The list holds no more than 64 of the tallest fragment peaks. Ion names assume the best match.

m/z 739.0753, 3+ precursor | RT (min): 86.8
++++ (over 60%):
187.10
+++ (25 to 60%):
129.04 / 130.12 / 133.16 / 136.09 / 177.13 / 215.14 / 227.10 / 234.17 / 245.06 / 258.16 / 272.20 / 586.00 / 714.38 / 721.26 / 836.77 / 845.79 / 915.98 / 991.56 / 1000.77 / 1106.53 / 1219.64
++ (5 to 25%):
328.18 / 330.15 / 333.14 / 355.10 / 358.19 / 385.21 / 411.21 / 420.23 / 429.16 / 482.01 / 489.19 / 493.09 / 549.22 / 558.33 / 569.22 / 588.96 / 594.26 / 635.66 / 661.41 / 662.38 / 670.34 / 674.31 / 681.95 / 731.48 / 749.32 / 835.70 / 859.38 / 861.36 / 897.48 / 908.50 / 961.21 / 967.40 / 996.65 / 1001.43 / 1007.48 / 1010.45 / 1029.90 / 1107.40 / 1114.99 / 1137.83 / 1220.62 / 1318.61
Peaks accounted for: 234.17 -> y2 +SK, 333.14 -> y3 +V, 420.23 -> y4 +S, 549.22 -> y5 +E, 662.38 -> y6 +L, 749.32 -> y7 +S, 991.56 -> y9 +EL, 1106.53 -> y10 +D, 1219.64 -> y11 +L, 1318.61 -> y12 +V, 558.33 -> y15^3 +PEK, 915.98 -> y17^2 +GT, 1000.77 -> y19^2 +GI, 215.14 -> b2 +TL, 272.20 -> b3 +G, 385.21 -> b4 +I, 897.48 -> b9, 996.65 -> b10 +V, 129.04 -> y1-H2O, 187.10 -> a2, 1107.40 -> y10 M+1, 1220.62 -> y11 M+1
Hits:
1. TLGIGTPEKVLDELSLESVSK	very strong, 99%
Theoretical neutral mass: 2214.1995 Da | Precursor error: +2.1 ppm | Share of listed intensity explained: 42% | Measured neutral mass: 2214.204 Da | Residues the ladder does not order: T1-L2, G5-T6, P7-K9, E13-L14, S20-K21

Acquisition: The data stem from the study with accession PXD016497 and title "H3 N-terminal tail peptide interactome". Sample source (organism): Xenopus laevis. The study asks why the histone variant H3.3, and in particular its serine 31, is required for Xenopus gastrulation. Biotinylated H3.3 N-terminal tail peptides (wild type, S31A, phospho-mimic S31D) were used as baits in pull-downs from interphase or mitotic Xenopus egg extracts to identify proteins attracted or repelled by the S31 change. The sample was digested using trypsin. Acquisition details: instrument Orbitrap Fusion, fragmentation HCD. MS2 resolution: low (0.5 m/z tolerance).